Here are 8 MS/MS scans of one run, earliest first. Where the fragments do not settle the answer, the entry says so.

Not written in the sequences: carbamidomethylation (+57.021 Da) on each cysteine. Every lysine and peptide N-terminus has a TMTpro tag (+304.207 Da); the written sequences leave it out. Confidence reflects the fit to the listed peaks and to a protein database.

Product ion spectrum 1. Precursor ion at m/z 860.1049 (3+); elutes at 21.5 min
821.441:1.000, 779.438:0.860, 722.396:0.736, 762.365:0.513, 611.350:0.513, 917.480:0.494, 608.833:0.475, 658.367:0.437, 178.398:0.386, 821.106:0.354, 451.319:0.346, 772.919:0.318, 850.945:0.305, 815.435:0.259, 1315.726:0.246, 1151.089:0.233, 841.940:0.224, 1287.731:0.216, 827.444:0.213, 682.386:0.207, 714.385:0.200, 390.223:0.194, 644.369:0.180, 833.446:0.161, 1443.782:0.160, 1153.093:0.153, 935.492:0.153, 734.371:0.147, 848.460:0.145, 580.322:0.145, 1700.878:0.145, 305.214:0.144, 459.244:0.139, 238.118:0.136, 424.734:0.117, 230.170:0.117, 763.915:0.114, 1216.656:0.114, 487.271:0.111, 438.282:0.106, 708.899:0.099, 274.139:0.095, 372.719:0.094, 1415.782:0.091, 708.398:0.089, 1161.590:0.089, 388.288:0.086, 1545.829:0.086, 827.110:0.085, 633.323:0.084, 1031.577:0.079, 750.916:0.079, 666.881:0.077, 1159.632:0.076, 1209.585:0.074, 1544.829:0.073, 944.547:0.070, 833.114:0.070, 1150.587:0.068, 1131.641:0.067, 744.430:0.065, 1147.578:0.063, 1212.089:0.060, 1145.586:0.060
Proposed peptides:
1) RGPEVTSQGVQTSS[Phospho]PACK picked at isotope +1 (98%)
Annotated peaks:
tag ion: 305.214
b4++: 372.719
y4++: 390.223
y5-H3PO4++: 424.734
y1: 451.319
b8++: 580.322
b9++: 608.833
y2: 611.350
b10++: 658.367
y3: 682.386
b11++: 722.396
b4: 744.430
b12-H2O++: 763.915
b12++: 772.919
y4: 779.438
precursor-H3PO4+++: 827.110
precursor-H3PO4+++ isotope: 827.444
y5-H3PO4: 848.460
b14-H3PO4++: 850.945
y6-H3PO4: 935.492
b6: 944.547
b7: 1031.577
a8: 1131.641
b8: 1159.632
b9: 1216.656
a10: 1287.731
b10: 1315.726
a11: 1415.782
b11: 1443.782
b12: 1544.829
b12 isotope: 1545.829
b14-H3PO4: 1700.878

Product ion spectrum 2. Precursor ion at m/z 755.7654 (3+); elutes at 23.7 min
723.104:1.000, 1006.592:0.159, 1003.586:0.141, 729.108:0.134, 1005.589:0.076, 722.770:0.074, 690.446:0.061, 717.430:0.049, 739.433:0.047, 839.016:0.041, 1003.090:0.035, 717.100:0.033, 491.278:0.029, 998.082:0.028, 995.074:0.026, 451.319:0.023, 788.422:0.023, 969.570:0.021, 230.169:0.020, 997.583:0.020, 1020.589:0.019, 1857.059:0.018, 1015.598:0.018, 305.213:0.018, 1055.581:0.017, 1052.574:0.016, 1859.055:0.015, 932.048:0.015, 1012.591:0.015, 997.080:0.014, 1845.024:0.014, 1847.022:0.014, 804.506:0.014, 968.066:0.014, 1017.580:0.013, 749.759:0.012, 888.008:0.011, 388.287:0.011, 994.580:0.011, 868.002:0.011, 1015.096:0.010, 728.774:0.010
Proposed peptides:
1) ADS[Phospho]RESLKPAAK (50%)
2) ADSRES[Phospho]LKPAAK (10%)
3) something unlisted (40%)
Positional isomers that this scan does not fully resolve.
Annotated peaks (best match):
tag ion: 305.213
y1: 451.319
b2: 491.278
y4: 690.446
precursor-H3PO4+++: 723.104
b8-H3PO4++: 739.433
precursor-H2O+++: 749.759
b8++: 788.422
y9++: 804.506
y10-H3PO4++: 839.016
y10++: 888.008

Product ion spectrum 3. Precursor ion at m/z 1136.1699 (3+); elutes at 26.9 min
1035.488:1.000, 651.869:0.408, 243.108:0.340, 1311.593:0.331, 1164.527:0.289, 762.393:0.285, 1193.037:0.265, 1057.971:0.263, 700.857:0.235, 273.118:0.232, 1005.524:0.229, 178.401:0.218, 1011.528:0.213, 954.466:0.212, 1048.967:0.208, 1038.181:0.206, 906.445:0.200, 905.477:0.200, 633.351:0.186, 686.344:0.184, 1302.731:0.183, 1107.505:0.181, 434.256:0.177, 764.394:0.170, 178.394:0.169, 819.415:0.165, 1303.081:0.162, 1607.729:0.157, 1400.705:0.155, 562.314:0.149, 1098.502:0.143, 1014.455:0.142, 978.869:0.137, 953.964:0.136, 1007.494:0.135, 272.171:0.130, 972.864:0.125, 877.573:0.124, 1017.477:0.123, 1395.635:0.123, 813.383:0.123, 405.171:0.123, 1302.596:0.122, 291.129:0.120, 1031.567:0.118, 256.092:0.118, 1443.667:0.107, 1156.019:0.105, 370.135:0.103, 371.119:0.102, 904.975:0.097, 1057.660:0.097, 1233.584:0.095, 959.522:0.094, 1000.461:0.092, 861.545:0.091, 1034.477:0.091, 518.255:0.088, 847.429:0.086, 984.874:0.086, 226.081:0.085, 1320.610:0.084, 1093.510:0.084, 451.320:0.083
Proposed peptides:
1) EQAEGSEPTSGTEGPEHSVNGPAS[Phospho]PALNQGS picked at isotope +1 (95%)
Annotated peaks:
int NQ: 243.108
y3-H2O: 273.118
y3: 291.129
y4: 405.171
b1: 434.256
y5: 518.255
b2: 562.314
b3: 633.351
y7: 686.344
b4: 762.393
b5: 819.415
b6: 906.445
a7: 1007.494
b17++: 1014.455
b7-H2O: 1017.477
b7: 1035.488
b18-H2O++: 1048.967
b18++: 1057.971
b19-H2O++: 1098.502
b19++: 1107.505
b20-NH3++: 1156.019
b20++: 1164.527
b21++: 1193.037
b9: 1233.584
b24-H3PO4++: 1311.593
b10: 1320.610
b26-H3PO4++: 1395.635
b13: 1607.729

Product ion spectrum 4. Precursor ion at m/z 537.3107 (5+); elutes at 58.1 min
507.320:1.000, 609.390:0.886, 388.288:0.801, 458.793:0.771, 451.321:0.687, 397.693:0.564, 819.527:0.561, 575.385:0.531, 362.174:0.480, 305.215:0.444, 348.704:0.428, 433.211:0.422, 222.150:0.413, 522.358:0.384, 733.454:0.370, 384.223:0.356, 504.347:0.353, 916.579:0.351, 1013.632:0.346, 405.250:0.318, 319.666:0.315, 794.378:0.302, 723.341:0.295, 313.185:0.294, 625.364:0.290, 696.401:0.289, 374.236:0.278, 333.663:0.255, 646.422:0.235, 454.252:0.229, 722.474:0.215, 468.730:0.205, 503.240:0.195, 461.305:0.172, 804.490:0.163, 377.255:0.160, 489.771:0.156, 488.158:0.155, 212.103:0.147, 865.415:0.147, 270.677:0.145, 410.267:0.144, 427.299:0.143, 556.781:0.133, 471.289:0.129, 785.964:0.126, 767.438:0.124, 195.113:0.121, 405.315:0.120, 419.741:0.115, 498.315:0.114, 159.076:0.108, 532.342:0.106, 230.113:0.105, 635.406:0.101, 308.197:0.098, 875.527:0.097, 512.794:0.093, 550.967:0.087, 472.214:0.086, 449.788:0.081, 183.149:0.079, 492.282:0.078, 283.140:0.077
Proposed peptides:
1) S[Phospho]PPGAAASAAAKPPPLSAK picked at isotope +1 (99%)
Annotated peaks:
int AS: 159.076
int PP: 195.113
int AAS-H2O: 212.103
int AAS: 230.113
tag ion: 305.215
int PPL: 308.197
int PPPL: 405.250
y5++: 410.267
y6-H2O++: 449.788
y1: 451.321
y6++: 458.793
b2-H3PO4: 471.289
b1: 472.214
int PPPLS: 492.282
y7-H2O++: 498.315
y2-H2O: 504.347
y7++: 507.320
y2: 522.358
int AAK: 575.385
y3: 609.390
b4-H3PO4: 625.364
int AAAK: 646.422
b5-H3PO4: 696.401
y4: 722.474
b4: 723.341
b6-H3PO4: 767.438
b12-H3PO4++: 785.964
b5: 794.378
y5: 819.527
b6: 865.415
y6: 916.579
y7: 1013.632

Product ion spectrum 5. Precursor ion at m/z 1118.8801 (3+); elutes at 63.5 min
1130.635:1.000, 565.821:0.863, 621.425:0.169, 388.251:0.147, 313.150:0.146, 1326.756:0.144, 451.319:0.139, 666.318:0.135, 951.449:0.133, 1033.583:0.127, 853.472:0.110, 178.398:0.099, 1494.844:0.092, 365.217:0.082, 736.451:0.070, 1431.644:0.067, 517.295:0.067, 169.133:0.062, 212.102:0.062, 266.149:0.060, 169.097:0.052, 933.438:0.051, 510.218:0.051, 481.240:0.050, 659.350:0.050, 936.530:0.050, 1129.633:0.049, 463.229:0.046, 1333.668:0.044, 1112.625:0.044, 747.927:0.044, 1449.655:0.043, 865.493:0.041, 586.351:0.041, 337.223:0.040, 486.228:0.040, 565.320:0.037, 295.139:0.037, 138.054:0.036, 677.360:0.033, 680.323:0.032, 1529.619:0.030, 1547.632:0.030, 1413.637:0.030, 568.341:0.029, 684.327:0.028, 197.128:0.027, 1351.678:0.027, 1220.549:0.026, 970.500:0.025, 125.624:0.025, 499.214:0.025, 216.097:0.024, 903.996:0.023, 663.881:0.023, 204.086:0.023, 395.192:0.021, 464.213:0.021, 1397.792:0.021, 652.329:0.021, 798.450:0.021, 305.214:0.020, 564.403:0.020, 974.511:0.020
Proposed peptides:
1) T[Phospho]PTPST[Phospho]PGDTQPNTPAPVPPAEDGIK picked at isotope +1 (60%)
2) T[Phospho]PTPS[Phospho]TPGDTQPNTPAPVPPAEDGIK picked at isotope +1 (40%)
Positional isomers that this scan does not fully resolve.
Annotated peaks (best match):
int PA: 169.097
int PV-CO: 169.133
int PV: 197.128
int PN: 212.102
int NT: 216.097
int PAP: 266.149
int PNT-H2O: 295.139
tag ion: 305.214
int PNT: 313.150
int PAPV: 365.217
int PPAE: 395.192
y1: 451.319
int PNTPA: 481.240
b1: 486.228
int PGDTQ: 499.214
int PPAED: 510.218
y7++: 517.295
y2: 564.403
y8++: 565.821
b3-H3PO4: 586.351
y3: 621.425
y10++: 663.881
b3-H2O: 666.318
b3: 684.327
y4: 736.451
y12++: 747.927
y13++: 798.450
y5: 865.493
y15++: 903.996
y6: 936.530
b6-H3PO4: 951.449
y7: 1033.583
y8-H2O: 1112.625
y8: 1130.635
b9-H3PO4: 1220.549
y10: 1326.756
y11: 1397.792
b11-H3PO4: 1449.655
y12: 1494.844
b11-H2O: 1529.619
b11: 1547.632

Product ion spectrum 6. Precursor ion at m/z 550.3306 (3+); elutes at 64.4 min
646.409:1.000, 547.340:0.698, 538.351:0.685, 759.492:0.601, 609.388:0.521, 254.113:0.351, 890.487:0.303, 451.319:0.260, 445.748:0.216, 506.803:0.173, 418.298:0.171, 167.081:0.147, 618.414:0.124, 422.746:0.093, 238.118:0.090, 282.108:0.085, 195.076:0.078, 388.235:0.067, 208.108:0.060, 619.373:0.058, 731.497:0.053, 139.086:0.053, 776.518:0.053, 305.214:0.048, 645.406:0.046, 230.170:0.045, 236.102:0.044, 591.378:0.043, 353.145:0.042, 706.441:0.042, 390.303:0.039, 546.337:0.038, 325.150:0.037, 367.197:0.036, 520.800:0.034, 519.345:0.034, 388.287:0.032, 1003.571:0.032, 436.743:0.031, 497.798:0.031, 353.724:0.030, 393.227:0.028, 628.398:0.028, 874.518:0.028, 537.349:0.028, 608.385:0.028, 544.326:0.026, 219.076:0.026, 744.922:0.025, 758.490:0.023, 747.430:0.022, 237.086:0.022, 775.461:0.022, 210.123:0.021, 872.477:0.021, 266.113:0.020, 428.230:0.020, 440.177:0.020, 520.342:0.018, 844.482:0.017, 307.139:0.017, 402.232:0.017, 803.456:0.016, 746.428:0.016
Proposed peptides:
1) IEVLDS[Dehydrated]PASK (90%)
Annotated peaks:
int S[Dehydrated]P-CO: 139.086
int S[Dehydrated]P: 167.081
int S[Dehydrated]PA: 238.118
int DS[Dehydrated]P: 282.108
tag ion: 305.214
int S[Dehydrated]PAS: 325.150
int DS[Dehydrated]PA: 353.145
y4++: 353.724
y5++: 388.235
a1: 390.303
b1: 418.298
y6-H2O++: 436.743
y6++: 445.748
y1: 451.319
a2: 519.345
y2-H2O: 520.342
y2: 538.351
precursor-H2O+++: 544.326
b2: 547.340
y3-H2O: 591.378
y3: 609.388
a3: 618.414
b3-H2O: 628.398
b3: 646.409
y4: 706.441
a4: 731.497
b4: 759.492
y5: 775.461
y6-H2O: 872.477
b5: 874.518
y6: 890.487
y7: 1003.571

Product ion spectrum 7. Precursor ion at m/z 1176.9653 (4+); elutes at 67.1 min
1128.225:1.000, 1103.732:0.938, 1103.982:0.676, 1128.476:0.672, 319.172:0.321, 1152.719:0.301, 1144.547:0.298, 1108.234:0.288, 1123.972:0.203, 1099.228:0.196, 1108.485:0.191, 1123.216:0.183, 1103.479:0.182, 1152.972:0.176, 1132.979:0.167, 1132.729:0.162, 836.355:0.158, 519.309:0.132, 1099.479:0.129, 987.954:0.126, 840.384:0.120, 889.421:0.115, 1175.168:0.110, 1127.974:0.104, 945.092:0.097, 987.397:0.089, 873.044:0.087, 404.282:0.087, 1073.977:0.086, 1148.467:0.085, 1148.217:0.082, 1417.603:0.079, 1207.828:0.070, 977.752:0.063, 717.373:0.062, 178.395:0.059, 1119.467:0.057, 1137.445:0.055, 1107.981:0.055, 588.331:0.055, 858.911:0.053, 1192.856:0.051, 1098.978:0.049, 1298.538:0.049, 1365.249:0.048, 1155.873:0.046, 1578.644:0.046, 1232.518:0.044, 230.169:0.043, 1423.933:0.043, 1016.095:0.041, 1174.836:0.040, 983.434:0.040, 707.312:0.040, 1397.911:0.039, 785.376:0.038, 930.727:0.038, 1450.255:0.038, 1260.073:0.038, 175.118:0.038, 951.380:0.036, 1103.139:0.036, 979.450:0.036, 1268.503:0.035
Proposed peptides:
1) VDS[Phospho]EGDFS[Phospho]ENDDAAGDFRS[Phospho]GDEEFKGEDELCDSGR (98%)
Annotated peaks:
y1: 175.118
y3: 319.172
b1: 404.282
b2: 519.309
b3-H3PO4: 588.331
y6: 707.312
b4-H3PO4: 717.373
y11++: 785.376
y7: 836.355
y12++: 858.911
y19+++: 873.044
b6-H3PO4: 889.421
y8: 951.380
y23+++: 977.752
b6: 987.397
y14++: 987.954
y24+++: 1016.095
y16++: 1073.977
y17-H3PO4++: 1108.485
y10: 1137.445
y17-H2O++: 1148.467
y19-H3PO4++: 1260.073

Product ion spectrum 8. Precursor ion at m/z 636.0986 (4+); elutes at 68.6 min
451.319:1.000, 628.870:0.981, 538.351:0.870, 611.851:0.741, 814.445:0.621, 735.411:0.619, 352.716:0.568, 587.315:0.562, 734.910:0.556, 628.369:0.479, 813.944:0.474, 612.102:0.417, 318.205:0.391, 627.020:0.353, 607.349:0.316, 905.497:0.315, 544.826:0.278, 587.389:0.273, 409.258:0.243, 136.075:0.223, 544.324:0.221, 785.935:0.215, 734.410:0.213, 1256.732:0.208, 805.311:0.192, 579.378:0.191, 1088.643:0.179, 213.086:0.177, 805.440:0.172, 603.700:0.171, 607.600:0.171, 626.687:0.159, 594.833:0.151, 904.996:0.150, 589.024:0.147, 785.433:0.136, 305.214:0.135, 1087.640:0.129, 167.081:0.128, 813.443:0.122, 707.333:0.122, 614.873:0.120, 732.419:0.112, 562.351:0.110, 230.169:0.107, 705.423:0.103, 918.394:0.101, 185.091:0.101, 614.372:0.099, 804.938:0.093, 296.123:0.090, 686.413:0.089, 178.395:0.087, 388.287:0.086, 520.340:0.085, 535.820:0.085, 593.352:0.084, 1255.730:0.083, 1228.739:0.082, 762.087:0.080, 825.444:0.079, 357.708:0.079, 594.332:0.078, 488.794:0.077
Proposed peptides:
1) RELPSLSPAPDTGLS[Phospho]PSK picked at isotope +1 (90%)
Annotated peaks:
tag ion: 305.214
y3++: 318.205
y4-H3PO4++: 352.716
y5-H3PO4++: 409.258
y1: 451.319
y2-H2O: 520.340
y2: 538.351
b7++: 544.324
b7++ isotope: 544.826
y9-H3PO4++: 594.332
y9-H3PO4++ isotope: 594.833
b9++: 628.369
b9++ isotope: 628.870
b3-NH3: 686.413
b11++: 734.410
b11++ isotope: 734.910
b11++ 2nd isotope: 735.411
b13++: 813.443
b13++ isotope: 813.944
b13++ 2nd isotope: 814.445
b7: 1087.640
b7 isotope: 1088.643
b9: 1255.730
b9 isotope: 1256.732

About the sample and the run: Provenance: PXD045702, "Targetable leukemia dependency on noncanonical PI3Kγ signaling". Organism of origin: Homo sapiens. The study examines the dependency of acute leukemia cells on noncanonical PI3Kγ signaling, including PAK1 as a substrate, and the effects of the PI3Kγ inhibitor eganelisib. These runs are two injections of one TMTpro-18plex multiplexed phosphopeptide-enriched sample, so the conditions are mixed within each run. Sample details: extract: phosphopeptide enrichment (Fe-NTA). Cleavage enzyme: trypsin. Spectra were recorded on Orbitrap Fusion Lumos using HCD fragmentation.